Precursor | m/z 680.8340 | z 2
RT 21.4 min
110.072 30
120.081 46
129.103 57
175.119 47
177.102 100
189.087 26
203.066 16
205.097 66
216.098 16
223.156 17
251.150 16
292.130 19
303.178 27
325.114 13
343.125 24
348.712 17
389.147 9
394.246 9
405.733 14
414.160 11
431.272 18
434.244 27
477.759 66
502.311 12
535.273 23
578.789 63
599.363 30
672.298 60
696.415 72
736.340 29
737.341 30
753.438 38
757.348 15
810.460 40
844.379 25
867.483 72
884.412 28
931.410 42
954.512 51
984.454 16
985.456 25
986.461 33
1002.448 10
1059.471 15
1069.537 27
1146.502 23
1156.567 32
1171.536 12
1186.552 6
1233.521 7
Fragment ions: 175.119 is y1; 303.178 is y2; 431.272 is y3; 502.311 is y4; 599.363 is y5; 696.415 is y6; 753.438 is y7; 810.460 is y8; 405.733 is y8^2; 867.483 is y9; 434.244 is y9^2; 954.512 is y10; 477.759 is y10^2; 1069.537 is y11; 535.273 is y11^2; 1156.567 is y12; 578.789 is y12^2; 205.097 is b2; 292.130 is b3; 1186.552 is b13; 389.147 is b4-18; 177.102 is a2; 203.066 is int(SD); 394.246 is int(PPAK); 120.081 is F immonium
Potential peptides:
1. GFSDSGGGPPAKQR - 99%
Mods: none; Chemical formula: C57H89N19O20; Calculated monoisotopic mass: 1359.6531 Da; Matched intensity: 61%; Cleavages seen: 12 of 13; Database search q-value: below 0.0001; Protein: Pinin (Pnn, O35691); Residues: 64-77; Precursor neutral mass: 1359.653 Da
Apparently also in the isolation window: QSSGASSSSFSSSR [z=2] - 216.098 is b2; 757.348 is y7; 844.379 is y8; 931.410 is y9; 1002.448 is y10; 1059.471 is y11; 1146.502 is y12

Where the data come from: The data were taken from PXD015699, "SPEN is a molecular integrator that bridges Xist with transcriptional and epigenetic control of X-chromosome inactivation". Taxonomy: Mus musculus. Sample details: material: nuclear extract; extract: GFP-trap immunoprecipitate. Digestion of the proteins employed trypsin. Mass spectrometer: Q Exactive HF-X. Fragmentation method: HCD.